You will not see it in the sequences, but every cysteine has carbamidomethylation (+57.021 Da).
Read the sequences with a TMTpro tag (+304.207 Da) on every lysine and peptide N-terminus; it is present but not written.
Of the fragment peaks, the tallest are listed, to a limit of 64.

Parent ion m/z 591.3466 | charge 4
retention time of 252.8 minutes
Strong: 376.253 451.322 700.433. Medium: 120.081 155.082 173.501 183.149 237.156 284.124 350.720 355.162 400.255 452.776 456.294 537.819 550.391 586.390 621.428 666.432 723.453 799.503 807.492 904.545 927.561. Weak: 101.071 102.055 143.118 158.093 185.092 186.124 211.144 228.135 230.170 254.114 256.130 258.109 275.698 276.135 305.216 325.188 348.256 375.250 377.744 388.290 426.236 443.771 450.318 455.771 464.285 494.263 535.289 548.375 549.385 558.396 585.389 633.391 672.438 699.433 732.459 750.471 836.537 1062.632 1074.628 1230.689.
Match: APLNVQFSSPLPGEAVK (secure, 99%)
Theoretical neutral mass: 2361.3553 Da
Intensity explained: 76%
Cleavages seen: 12 of 16
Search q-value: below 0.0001
Taxon: Mus musculus
Order not fixed by the main ion series: P2-L3, S8-L11
Fragment ions: b(4) at 700.433; y(1) at 451.322; b(1) at 376.253; y(2) at 550.391; b(3) at 586.390; int(PGE) at 284.124; y(6) at 904.545; y(6)++ at 452.776; b(5) at 799.503; int(PGEA) at 355.162; int(PG) at 155.082; y(3) at 621.428; y(5) at 807.492; int(PL-CO) at 183.149; F immonium at 120.081; b(6) at 927.561; int(PLN) at 325.188; intact tag at 305.216; int(LN) at 228.135; int(PL) at 211.144; y(4) at 750.471; int(GEA) at 258.109; a(3) at 558.396; Q immonium at 101.071; a(4) at 672.438; y(6)-H2O++ at 443.771; int(SP) at 185.092; b(9)-H2O at 1230.689; y(4)-H2O at 732.459; int(QF) at 276.135; E immonium at 102.055; y(2)++ at 275.698; b(7) at 1074.628; a(1) at 348.256; int(PLPGE) at 494.263

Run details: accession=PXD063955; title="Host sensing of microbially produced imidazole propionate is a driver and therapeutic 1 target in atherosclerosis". Origin (species): Mus musculus. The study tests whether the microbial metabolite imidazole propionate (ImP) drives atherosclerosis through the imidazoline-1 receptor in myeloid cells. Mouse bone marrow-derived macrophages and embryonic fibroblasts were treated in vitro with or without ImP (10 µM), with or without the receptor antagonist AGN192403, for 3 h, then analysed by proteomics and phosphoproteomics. enzyme=trypsin. Instrument: Orbitrap Fusion; fragmentation: HCD.